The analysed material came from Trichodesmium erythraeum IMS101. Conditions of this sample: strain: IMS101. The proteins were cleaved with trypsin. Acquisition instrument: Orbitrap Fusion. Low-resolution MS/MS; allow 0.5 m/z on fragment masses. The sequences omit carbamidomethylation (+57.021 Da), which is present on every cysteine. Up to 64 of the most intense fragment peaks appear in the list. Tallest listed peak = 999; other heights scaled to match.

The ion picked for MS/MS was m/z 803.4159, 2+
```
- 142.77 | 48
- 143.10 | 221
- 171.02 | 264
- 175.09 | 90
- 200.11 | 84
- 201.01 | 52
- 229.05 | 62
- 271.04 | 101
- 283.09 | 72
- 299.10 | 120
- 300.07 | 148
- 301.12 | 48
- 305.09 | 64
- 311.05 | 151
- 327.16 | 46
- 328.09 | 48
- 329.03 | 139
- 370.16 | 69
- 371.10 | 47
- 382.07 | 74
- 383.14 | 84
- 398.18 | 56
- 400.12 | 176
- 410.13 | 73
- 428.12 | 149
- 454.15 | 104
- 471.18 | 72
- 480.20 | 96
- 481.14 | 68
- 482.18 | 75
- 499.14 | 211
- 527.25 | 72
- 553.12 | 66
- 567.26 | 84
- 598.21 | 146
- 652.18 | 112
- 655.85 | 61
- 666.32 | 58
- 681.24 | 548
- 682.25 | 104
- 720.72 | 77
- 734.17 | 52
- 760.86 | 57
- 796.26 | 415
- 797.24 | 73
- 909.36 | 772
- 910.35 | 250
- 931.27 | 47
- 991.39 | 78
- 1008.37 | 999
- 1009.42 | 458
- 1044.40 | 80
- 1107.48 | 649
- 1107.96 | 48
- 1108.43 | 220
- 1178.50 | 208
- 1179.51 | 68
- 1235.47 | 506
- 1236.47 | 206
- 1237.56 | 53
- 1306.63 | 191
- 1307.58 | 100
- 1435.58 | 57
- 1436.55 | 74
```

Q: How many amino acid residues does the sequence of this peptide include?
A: Residue count: 16.

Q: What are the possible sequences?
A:
  AVEAGAVVIDNSSAFR - 0.99

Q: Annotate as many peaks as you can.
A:
mz,ion
1008.37,y9
909.36,y8
1107.48,y10
681.24,y6
1235.47,y12
1009.42,y9+i
796.26,y7
171.02,b2
910.35,y8+i
143.10,a2
499.14,b6
1178.50,y11
1236.47,y12+i
1306.63,y13
400.12,a5
428.12,b5
300.07,b3
598.21,b7
682.25,y6+i
1307.58,y13+i
480.20,y4
175.09,y1
567.26,y5
991.39,y9-17
482.18,b6-17
797.24,y7+i
410.13,b5-18
283.09,b3-17
471.18,a6
1179.51,y11+i
305.09,y2-17
1435.58,y14
371.10,b4

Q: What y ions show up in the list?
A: y1, y4, y5, y6, y7, y8, y9, y10, y11, y12, y13 and y14.